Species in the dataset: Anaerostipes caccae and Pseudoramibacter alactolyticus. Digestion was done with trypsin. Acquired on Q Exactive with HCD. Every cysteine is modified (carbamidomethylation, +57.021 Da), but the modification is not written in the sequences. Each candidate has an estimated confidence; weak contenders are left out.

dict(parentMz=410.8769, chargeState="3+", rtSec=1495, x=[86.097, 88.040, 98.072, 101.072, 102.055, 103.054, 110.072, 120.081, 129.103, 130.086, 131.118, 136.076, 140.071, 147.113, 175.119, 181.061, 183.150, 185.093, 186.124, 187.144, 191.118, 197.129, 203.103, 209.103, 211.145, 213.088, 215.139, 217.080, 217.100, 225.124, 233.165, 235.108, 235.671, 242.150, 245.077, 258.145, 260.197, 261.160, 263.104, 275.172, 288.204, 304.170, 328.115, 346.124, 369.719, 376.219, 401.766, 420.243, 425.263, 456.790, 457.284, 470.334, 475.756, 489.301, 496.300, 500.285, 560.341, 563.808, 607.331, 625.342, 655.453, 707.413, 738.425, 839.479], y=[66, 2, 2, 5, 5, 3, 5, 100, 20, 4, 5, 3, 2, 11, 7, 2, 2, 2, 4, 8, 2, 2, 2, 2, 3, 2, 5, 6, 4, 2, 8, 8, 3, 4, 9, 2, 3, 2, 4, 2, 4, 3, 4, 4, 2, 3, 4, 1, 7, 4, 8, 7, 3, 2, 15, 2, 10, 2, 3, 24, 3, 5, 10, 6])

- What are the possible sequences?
  * FDETIEAHLR | almost certain, 99%

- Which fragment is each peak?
  120.081	imm F
86.097	imm L/I
625.342	y5
496.300	y4
738.425	y6
245.077	int. DE
187.144	int. TI-CO
235.108	a2
175.119	y1
425.263	y3
839.479	y7
110.072	imm H
215.139	int. TI
102.055	imm E
288.204	y2
346.124	int. DET
263.104	b2
328.115	int. DET-H2O
607.331	y5-H2O
304.170	y5-H2O(2+)
475.756	y8-H2O(2+)
369.719	y6(2+)
197.129	int. TI-H2O
209.103	int. AH
88.040	imm D
420.243	y7(2+)
Apparently also in the isolation window: LFALTQK (2+, m/z 410.75): y1 147.113, b2 261.160, y2 275.172, y3 376.219, y4 489.301, y5 560.341, y6 707.413